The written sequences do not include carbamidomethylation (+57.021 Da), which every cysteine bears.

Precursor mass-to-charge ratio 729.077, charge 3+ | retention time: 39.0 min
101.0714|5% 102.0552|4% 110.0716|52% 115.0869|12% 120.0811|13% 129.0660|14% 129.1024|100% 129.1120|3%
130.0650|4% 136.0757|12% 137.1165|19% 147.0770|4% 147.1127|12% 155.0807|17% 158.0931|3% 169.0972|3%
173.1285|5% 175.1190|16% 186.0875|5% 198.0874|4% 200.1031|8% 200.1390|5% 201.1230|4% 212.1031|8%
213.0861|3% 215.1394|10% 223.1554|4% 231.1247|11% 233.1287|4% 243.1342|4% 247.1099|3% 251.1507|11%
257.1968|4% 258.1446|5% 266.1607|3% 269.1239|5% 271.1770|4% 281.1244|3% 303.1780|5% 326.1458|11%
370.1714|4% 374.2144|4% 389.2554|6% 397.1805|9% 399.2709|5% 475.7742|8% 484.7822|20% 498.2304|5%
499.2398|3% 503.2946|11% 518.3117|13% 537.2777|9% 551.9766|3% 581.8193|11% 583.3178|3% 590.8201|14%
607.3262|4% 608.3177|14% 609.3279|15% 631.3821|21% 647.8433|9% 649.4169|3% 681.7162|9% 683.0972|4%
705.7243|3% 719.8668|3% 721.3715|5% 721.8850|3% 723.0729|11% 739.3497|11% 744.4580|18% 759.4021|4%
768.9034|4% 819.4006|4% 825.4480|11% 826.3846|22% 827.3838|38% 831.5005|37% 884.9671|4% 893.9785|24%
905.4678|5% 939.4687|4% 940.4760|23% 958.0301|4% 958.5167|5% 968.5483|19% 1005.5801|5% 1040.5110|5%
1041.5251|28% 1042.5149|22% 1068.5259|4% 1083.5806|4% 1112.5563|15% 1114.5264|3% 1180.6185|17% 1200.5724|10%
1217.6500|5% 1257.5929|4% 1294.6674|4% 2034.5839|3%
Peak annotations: 175.1190 [y1 +R]; 389.2554 [y3 +TL]; 631.3821 [y5 +IE]; 744.4580 [y6 +I]; 831.5005 [y7 +S]; 968.5483 [y8 +H]; 484.7822 [y8++]; 1083.5806 [y9 +D]; 1180.6185 [y10 +P]; 590.8201 [y10++]; 1294.6674 [y11 +N]; 647.8433 [y11++]; 768.9034 [y13++ +EI]; 825.4480 [y14++ +L]; 893.9785 [y15++ +H]; 958.0301 [y16++ +K]; 681.7162 [y17+++ +K]; 271.1770 [b3 +AAK]; 399.2709 [b4 +K]; 200.1390 [b4++]; 649.4169 [b6 +HL]; 1005.5801 [b9 +EIN]; 503.2946 [b9++]; 1217.6500 [b11 +PD]; 609.3279 [b11++]; 721.3715 [b13++ +HS]; 158.0931 [y1-NH3]; 475.7742 [y8-H2O++]; 581.8193 [y10-H2O++]; 884.9671 [y15-H2O++]; 518.3117 [b5-H2O]; 115.0869 [a2]; 723.0729 [precursor-H2O+++]; 102.0552 [imm(E)]; 110.0716 [imm(H)]; 129.1120 [imm(R)]
Best candidate: AAKKHLEINPDHSIIETLR
Reliability: almost certain
Matched intensity: 41%
Protein: Heat shock protein HSP 90-alpha (HSP90AA1, P07900)
Protein positions: 629-647
Taxon: Homo sapiens
Stretches of unproven order: E7-I8, I15-E16, T17-L18

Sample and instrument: The sample originates from Homo sapiens. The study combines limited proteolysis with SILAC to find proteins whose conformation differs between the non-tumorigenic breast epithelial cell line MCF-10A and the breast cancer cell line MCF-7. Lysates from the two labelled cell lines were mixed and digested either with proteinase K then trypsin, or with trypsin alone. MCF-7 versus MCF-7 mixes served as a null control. Recorded for this sample: strain: MCF-7; material: cell lysate; method: SILAC, Q Exactive; silac pair: MCF-7 vs MCF-7 control. Tandem mass spectra were obtained by HCD.